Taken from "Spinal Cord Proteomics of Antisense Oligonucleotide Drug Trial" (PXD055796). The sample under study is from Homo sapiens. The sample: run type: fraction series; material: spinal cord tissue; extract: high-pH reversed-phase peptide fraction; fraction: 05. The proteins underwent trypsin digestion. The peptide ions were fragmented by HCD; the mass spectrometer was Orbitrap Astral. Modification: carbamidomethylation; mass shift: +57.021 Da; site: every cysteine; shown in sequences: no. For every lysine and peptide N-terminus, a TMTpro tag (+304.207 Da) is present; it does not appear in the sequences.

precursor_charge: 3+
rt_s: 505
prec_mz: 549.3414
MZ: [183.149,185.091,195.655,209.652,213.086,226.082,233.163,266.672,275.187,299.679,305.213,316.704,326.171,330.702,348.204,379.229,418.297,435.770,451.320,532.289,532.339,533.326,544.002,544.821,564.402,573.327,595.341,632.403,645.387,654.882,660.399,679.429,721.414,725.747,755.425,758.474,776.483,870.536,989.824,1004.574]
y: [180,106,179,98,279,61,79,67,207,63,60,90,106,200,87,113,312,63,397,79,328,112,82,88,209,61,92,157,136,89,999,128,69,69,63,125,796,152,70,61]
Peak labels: 451.320: y(1) +K | 564.402: y(2) +L | 679.429: y(3) +D | 776.483: y(4) +P | 418.297: b(1) +I | 532.339: b(2) +N | 660.399: b(3) +Q | 870.536: b(5) +PL | 758.474: y(4)-H2O | 632.403: a(3) | 185.091: internal PD-CO | 213.086: internal PD | 326.171: internal LPD | 305.213: tag ion
Putative peptide: INQPLPDLK (0.99)
Mods: only the fixed ones | Chemical formula: C63[13C]14H130N14[15N]4O20 | Explained intensity: 62% | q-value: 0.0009